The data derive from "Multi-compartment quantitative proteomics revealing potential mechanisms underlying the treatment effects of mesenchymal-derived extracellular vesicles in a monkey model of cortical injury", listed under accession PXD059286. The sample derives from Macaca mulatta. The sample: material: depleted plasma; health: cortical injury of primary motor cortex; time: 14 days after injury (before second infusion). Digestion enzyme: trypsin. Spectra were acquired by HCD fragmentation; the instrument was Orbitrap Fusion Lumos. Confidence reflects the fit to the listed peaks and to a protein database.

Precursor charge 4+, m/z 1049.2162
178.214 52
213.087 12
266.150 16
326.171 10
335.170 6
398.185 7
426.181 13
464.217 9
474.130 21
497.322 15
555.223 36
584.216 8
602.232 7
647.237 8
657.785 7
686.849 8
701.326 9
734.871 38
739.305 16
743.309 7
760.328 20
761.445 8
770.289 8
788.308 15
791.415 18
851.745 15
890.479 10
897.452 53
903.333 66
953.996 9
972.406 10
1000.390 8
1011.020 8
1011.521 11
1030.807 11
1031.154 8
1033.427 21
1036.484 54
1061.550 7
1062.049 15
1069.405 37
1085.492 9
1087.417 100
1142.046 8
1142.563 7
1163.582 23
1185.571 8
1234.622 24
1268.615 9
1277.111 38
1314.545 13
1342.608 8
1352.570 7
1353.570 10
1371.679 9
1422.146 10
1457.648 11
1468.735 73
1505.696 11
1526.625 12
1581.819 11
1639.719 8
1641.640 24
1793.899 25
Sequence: C(pyrocam)GADSKWDPSPPAC(cam)EPSSC(cam)TNLPDIPHASWETYPRPK
Estimated confidence: leaning, 70%
Labelled peaks:
178.214 52 ?
213.087 12 int DP
266.150 16 int PPA
326.171 10 int LPD
335.170 6 ?
398.185 7 ?
426.181 13 int PPAC(cam)
464.217 9 ?
474.130 21 b5
497.322 15 y4
555.223 36 int PPAC(cam)E
584.216 8 b6-H2O
602.232 7 b6
647.237 8 ?
657.785 7 ?
686.849 8 ?
701.326 9 ?
734.871 38 y12++
739.305 16 ?
743.309 7 ?
760.328 20 ?
761.445 8 ?
770.289 8 b7-H2O
788.308 15 b7
791.415 18 y13++
851.745 15 y22+++
890.479 10 y7
897.452 53 y15++
903.333 66 b8
953.996 9 y16++
972.406 10 ?
1000.390 8 b9
1011.020 8 y17++
1011.521 11 y17++ 13C
1030.807 11 ?
1031.154 8 ?
1033.427 21 ?
1036.484 54 y27+++
1061.550 7 y18++
1062.049 15 y18++ 13C
1069.405 37 b10-H2O
1085.492 9 ?
1087.417 100 b10
1142.046 8 ?
1142.563 7 ?
1163.582 23 y9
1185.571 8 ?
1234.622 24 y10
1268.615 9 y22-NH3++
1277.111 38 y22++
1314.545 13 ?
1342.608 8 ?
1352.570 7 b13
1353.570 10 b13 13C
1371.679 9 y11
1422.146 10 ?
1457.648 11 ?
1468.735 73 y12
1505.696 11 y26++
1526.625 12 ?
1581.819 11 y13
1639.719 8 ?
1641.640 24 b15
1793.899 25 y15